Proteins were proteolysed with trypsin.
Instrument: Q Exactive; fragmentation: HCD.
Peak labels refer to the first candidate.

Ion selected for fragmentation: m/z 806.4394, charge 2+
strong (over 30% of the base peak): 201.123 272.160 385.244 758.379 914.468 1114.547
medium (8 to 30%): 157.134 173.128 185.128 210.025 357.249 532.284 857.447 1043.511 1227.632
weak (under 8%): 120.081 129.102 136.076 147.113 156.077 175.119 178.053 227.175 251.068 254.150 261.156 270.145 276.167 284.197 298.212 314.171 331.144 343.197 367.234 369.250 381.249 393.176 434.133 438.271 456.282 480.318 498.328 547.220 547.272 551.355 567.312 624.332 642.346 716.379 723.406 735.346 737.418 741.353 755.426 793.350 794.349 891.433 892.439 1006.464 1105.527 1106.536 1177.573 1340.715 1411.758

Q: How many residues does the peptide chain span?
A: A total of 15 residues.

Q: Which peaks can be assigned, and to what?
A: y1 = 175.119; y2 = 276.167; y4 = 532.284; y6 = 758.379; y7 = 857.447; y8 = 914.468; y9 = 1043.511; y10 = 1114.547; y11 = 1227.632; y12 = 1340.715; y13 = 1411.758; b2 = 201.123; b3 = 272.160; b4 = 385.244; b5 = 498.328; b8 = 755.426; y6-NH3 = 741.353; b3-H2O = 254.150; b4-H2O = 367.234; b5-H2O = 480.318; b6-H2O = 551.355; b8-H2O = 737.418; a2 = 173.128; a4 = 357.249; internal AI-CO = 157.134; internal AI = 185.128; internal II = 227.175; internal VAI = 284.197; internal AII = 298.212; internal IAE = 314.171; internal AIIA = 369.250

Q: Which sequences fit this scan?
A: TVAIIAEGVPEQQTR [0.99]

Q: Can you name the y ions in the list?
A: y1, y2, y4, y6, y7, y8, y9, y10, y11, y12 and y13.

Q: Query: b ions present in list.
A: b2, b3, b4, b5 and b8.